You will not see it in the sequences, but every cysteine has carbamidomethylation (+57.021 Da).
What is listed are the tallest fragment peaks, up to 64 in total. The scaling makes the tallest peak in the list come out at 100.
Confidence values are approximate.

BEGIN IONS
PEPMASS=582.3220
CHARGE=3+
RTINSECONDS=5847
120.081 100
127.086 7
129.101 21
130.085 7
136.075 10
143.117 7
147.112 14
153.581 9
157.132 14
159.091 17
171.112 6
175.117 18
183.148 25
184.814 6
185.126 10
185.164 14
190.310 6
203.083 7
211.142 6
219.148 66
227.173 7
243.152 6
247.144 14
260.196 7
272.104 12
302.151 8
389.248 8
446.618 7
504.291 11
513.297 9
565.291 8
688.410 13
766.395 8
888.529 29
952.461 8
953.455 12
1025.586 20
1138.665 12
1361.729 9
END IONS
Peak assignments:
175.12	y(1) +R
389.25	y(3) +LT
688.41	y(5) +WI
888.53	y(7) +SL
1025.59	y(8) +H
513.30	y(8)^2
1138.67	y(9) +L
247.14	b(2) +FV
504.29	y(8)-H2O^2
219.15	a(2)
143.12	int(VA-CO)
157.13	int(AL-CO)
171.11	int(VA)
185.13	int(AL)
203.08	int(AM)
227.17	int(IL)
302.15	int(VAM)
120.08	imm. F
159.09	imm. W
Sequence: FVAMSALHSLWILTR
Chance of being right: 99%
Mods: none; Molecular formula: C82H129N21O19S; Monoisotopic mass: 1743.9494 Da; Precursor mass error: -3.0 ppm; Matched intensity: 65%; Cleavages seen: 7 of 14; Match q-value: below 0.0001; Organism: Nitrospira moscoviensis; Residues the ladder does not order: F1-V2, A3-A6, S9-L10, W11-I12, L13-T14

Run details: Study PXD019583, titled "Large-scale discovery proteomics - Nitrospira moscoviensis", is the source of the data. The sample under study is from Nitrospira moscoviensis. Experimental condition: run type: fraction series; strain: M-1; genome: NZ_CP011801.1; material: cells; medium: NOB mineral salts medium with nitrite; setting: membrane bioreactor, steady state; extract: soluble protein fraction, high pH reversed-phase fractionated; fraction: high pH fraction 8. Digest: trypsin. Spectra were acquired on Q Exactive.